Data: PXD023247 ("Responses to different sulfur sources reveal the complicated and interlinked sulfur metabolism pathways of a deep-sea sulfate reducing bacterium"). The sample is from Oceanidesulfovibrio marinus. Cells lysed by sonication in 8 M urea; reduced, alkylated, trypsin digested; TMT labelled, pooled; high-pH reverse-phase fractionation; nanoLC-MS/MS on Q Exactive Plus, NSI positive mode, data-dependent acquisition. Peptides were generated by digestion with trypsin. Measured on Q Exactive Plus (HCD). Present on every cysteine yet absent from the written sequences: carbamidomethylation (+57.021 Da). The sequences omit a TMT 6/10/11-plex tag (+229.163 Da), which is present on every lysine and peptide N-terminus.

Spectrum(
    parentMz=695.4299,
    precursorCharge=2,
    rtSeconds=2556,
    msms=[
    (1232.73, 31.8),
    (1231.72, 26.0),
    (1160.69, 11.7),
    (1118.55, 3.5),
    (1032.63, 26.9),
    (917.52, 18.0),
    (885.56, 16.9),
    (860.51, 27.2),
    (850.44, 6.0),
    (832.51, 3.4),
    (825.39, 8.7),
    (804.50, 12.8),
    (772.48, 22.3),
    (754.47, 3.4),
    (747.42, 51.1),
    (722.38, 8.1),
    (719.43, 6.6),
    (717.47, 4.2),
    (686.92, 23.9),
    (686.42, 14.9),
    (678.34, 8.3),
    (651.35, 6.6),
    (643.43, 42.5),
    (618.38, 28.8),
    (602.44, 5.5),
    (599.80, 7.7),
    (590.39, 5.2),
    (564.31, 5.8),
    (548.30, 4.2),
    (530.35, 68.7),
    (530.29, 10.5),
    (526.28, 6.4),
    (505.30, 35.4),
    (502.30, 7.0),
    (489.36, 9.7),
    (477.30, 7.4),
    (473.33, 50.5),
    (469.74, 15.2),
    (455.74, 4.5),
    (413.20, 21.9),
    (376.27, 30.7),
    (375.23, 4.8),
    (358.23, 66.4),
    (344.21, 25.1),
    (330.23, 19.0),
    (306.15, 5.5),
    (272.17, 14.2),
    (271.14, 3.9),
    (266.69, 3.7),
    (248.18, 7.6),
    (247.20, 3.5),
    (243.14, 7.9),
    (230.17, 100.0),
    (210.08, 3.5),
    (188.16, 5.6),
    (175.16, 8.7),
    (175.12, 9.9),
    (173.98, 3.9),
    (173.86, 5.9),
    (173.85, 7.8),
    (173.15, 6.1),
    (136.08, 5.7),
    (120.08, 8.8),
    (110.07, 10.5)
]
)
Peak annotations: {"y1 +K": 376.27, "y2 +P": 473.33, "y3 +G": 530.35, "y4 +L": 643.43, "y5 +E": 772.48, "y6 +L": 885.56, "y7 +F": 1032.63, "b1 +Q": 358.23, "b2 +F": 505.30, "b3 +L": 618.38, "b4 +E": 747.42, "b5 +L": 860.51, "b6 +G": 917.52, "y5-H2O": 754.47, "a1": 330.23, "a2": 477.30, "a3": 590.39, "a4": 719.43, "a5": 832.51, "prec-H2O++": 686.42, "prec-NH3++": 686.92, "F immonium": 120.08, "intact tag": 230.17}
Candidate peptides: {"QFLELGPK": "very high"}
Chemical formula: C60[13C]8H110N12[15N]2O16
Mass error: +1.4 ppm
Explained intensity: 65%
Backbone bonds with an ion: 7 of 7
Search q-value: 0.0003
Neutral mass: 1388.845 Da
Order taken from the database: none
Looks chimeric with: EHDVDILM(ox)VGGGMGNCGAAFETVR (4+, m/z 695.83): y1 175.12, y3 375.23, y5 651.35, y6 722.38, b5 825.39, y8 850.44